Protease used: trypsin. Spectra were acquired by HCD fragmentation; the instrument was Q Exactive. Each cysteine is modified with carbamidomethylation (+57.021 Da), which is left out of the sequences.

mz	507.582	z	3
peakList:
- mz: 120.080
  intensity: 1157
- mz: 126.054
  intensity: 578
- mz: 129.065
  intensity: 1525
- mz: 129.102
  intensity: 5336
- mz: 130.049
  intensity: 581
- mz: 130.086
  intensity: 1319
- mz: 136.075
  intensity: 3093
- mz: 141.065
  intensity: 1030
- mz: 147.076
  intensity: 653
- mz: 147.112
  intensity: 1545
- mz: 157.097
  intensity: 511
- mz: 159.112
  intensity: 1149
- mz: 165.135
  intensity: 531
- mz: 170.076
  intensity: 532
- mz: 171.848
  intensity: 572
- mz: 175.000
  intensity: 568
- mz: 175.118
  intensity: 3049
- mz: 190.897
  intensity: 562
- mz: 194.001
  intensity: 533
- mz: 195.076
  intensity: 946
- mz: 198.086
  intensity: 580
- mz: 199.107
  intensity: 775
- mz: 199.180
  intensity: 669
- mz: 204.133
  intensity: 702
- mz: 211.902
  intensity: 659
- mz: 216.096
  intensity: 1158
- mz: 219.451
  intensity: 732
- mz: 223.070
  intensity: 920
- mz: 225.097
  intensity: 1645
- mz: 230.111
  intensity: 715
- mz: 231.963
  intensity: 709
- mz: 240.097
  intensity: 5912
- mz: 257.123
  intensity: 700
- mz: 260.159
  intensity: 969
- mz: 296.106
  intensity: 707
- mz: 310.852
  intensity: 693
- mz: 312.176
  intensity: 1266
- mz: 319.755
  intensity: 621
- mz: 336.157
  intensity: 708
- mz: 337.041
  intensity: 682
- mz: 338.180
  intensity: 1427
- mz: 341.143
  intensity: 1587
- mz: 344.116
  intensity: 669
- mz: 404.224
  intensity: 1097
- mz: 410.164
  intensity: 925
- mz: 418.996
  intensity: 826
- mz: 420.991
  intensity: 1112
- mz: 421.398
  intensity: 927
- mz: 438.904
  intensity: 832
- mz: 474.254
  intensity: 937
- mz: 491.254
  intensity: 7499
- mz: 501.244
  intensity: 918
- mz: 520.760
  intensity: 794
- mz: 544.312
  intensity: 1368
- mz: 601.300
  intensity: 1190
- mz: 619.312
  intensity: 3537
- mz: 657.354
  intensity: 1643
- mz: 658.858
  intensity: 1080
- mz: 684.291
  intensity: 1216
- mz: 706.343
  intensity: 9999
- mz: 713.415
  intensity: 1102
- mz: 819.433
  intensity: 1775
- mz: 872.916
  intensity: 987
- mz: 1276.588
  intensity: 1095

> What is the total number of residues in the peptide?
13 residues.

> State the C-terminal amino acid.
R (arginine).

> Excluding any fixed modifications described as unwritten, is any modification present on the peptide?
No, none.

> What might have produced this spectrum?
EQTSQQLSQSTQR 0.99

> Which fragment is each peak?
  706.343 y6
  491.254 y4
  240.097 b2-H2O
  619.312 y5
  175.118 y1
  819.433 y7
  341.143 b3-H2O
  684.291 b6-H2O
  601.300 y5-H2O
  216.096 SQ internal
  404.224 y3
  230.111 a2
  257.123 QQ internal
  198.086 SQ-H2O internal